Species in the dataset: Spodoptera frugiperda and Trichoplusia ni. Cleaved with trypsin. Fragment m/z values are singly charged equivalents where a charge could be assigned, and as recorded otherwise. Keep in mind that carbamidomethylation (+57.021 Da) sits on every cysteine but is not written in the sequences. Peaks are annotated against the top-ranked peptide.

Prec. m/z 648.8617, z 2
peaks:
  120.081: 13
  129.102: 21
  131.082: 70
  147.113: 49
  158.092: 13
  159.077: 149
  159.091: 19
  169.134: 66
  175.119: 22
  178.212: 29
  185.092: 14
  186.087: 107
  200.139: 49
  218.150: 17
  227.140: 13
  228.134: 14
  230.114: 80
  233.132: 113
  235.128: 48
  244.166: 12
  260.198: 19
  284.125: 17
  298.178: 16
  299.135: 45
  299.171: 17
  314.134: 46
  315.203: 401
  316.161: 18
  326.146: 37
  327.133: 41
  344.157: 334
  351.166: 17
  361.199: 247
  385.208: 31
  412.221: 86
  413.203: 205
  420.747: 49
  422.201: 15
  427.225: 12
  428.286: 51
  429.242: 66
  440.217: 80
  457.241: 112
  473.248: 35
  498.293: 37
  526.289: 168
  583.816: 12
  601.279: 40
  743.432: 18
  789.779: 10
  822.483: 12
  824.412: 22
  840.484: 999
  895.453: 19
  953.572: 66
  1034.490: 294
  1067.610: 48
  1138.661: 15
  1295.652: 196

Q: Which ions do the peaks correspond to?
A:
147.113 → y1 +K
218.150 → y2 +A
315.203 → y3 +P
428.286 → y4 +I
743.432 → y7 +TDV
840.484 → y8 +P
420.747 → y8(2+)
953.572 → y9 +I
1067.610 → y10 +N
1138.661 → y11 +A
159.077 → b2 +SA
230.114 → b3 +A
344.157 → b4 +N
457.241 → b5 +I
129.102 → y1-H2O
200.139 → y2-H2O
298.178 → y3-NH3
822.483 → y8-H2O
326.146 → b4-H2O
327.133 → b4-NH3
440.217 → b5-NH3
131.082 → a2
316.161 → a4
158.092 → internal AN-CO
186.087 → internal AN
228.134 → internal NI
299.171 → internal ANI
314.134 → internal PTD
413.203 → internal PTDV
526.289 → internal PTDVI

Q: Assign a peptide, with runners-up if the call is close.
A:
#1 SAANIPTDVIPAK (99%)

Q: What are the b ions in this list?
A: b2, b3, b4 and b5.

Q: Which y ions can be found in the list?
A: y1, y2, y3, y4, y7, y8, y9, y10 and y11.

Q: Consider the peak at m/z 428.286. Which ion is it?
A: m/z 428.286: y4, the last 4 residues (IPAK), charge 1+.